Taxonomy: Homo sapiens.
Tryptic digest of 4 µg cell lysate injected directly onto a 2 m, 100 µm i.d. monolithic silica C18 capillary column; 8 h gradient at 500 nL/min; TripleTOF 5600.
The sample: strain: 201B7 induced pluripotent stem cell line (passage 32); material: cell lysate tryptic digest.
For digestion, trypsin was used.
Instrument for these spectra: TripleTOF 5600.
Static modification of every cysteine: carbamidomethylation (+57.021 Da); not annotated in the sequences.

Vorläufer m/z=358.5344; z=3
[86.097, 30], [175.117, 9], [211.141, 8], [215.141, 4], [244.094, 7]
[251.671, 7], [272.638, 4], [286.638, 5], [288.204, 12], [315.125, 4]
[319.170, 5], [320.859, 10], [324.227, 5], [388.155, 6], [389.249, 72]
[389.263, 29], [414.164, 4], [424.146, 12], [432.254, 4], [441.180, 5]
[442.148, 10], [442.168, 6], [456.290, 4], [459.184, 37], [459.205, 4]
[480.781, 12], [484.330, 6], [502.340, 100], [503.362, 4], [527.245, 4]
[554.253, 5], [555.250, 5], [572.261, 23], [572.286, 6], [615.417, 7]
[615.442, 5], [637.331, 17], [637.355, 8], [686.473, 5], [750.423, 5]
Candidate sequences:
1) GSDQAIITLR (high)
Modified residues: none; Calculated monoisotopic mass: 1072.5877 Da; Intensity explained: 64%; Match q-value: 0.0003; Protein match: Basigin (BSG, P35613); Position in protein: 308-317; Taxon: Homo sapiens; Observed mass: 1072.581 Da
Identified fragments:
86.097  L/I immonium
175.117  y1
215.141  int IT
244.094  int DQ
251.671  y4^2
288.204  y2
389.249  y3
441.180  b5-H2O
459.184  b5
484.330  y4-H2O
502.340  y4
554.253  b6-H2O
555.250  b6-NH3
572.261  b6
615.417  y5